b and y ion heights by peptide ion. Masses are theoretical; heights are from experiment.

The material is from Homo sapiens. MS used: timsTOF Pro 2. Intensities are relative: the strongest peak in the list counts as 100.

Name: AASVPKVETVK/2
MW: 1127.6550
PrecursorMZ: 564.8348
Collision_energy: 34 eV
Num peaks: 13
230.114 21 b3
347.229 32 y3
476.271 52 y4
575.340 57 y5
653.398 37 b7
703.435 47 y6
782.441 40 b8
800.488 100 y7
883.488 28 b9
899.556 17 y8
982.557 31 b10
986.588 34 y9
1057.625 28 y10

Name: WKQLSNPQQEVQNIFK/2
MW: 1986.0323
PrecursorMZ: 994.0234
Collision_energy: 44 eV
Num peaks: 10
315.182 48 b2
443.240 48 b3
521.308 40 y4
649.367 40 y5
757.399 86 b6
877.478 40 y7
1230.648 100 y10
1338.680 59 b11
1344.691 40 y11
1466.739 17 b12

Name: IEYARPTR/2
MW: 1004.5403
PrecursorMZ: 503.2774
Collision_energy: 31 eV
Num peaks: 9
243.134 51 b2
373.219 100 y3
406.197 27 b3
600.358 14 y5
633.336 10 b5
730.388 49 b6
763.421 44 y6
831.436 11 b7
892.464 27 y7

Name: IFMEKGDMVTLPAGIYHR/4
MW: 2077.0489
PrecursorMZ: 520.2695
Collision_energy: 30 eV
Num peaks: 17
312.178 23 y2
323.177 62 y5^2
392.200 26 b3
407.222 61 y7^2
475.241 100 y3
514.288 27 y9^2
588.325 23 y4
633.317 51 b11^2
645.347 55 y5
716.384 66 y6
779.414 59 y14^2
813.437 72 y7
821.386 47 b7
926.521 67 y8
952.427 24 b8
1027.568 28 y9
1051.495 23 b9

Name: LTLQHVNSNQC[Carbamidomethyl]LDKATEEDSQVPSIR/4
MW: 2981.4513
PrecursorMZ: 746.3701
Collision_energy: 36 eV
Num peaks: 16
375.235 100 y3
472.288 87 y4
504.267 11 b9^2
571.356 25 y5
593.341 45 b5
692.409 21 b6
699.415 49 y6
730.373 10 y13^2
786.447 10 y7
893.484 62 b8
988.473 25 y17^2
1007.527 36 b9
1099.013 37 b19^2
1135.585 21 b10
1142.529 42 b20^2
1260.607 58 y11